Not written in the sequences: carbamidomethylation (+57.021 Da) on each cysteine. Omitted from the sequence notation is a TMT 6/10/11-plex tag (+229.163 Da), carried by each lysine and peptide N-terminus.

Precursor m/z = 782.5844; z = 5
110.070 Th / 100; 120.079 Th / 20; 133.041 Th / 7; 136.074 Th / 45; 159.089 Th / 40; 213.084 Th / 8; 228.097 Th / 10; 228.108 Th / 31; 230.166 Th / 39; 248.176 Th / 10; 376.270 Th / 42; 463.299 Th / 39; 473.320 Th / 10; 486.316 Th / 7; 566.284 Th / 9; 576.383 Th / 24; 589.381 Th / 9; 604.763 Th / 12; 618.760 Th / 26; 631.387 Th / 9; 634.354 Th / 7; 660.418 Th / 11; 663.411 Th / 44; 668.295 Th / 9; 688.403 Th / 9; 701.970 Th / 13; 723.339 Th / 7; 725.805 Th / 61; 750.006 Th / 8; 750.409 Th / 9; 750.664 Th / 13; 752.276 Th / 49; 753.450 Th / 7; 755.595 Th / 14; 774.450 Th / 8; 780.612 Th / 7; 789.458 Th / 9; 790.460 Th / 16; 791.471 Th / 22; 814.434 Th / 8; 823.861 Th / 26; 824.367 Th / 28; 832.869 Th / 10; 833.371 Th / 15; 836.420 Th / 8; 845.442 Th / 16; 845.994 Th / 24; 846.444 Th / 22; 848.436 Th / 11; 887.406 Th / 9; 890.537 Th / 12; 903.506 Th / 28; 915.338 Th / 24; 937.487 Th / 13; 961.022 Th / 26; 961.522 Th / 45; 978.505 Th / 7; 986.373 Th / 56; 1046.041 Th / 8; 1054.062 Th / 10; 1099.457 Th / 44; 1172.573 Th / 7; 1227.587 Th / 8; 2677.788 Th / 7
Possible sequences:
- SCCDYALHVDITHWN[Deamidated]DSVKQEVQSLSK as its M+1 isotope [90%]
Modified residues: deamidation on N15 | Matched intensity: 70% | Backbone bonds with an ion: 18 of 26 | Species: Mus musculus | Order not fixed by the main ion series: S1-D4, I11-T12, S17-E21
Fragment ions:
ion	m/z
immonium H	110.070
immonium C(cam)	133.041
immonium Y	136.074
immonium W	159.089
whole tag	230.166
y1	376.270
y2	463.299
int KQ	486.316
y3	576.383
b8^2	618.760
y4	663.411
b9^2	668.295
b10^2	725.805
b4	752.276
y5-17	774.450
y5	791.471
b12-18^2	823.861
b12-18^2 13C	824.367
b12^2	832.869
b12^2 13C	833.371
y11^2	845.994
y6	890.537
y12^2	903.506
b5	915.338
y13^2	961.022
y13^2 13C	961.522
b6	986.373
y14^2	1054.062
b7	1099.457

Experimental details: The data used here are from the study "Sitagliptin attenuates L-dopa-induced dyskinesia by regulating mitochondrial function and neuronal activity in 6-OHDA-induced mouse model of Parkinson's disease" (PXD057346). The specimen is from Mus musculus. The sample: run type: fraction series; material: striatum; mixed conditions: vehicle + L-dopa and sitagliptin + L-dopa; fraction: fraction 03. Enzymatic digestion was performed using trypsin. Spectra from Orbitrap Exploris 240, fragmentation method HCD.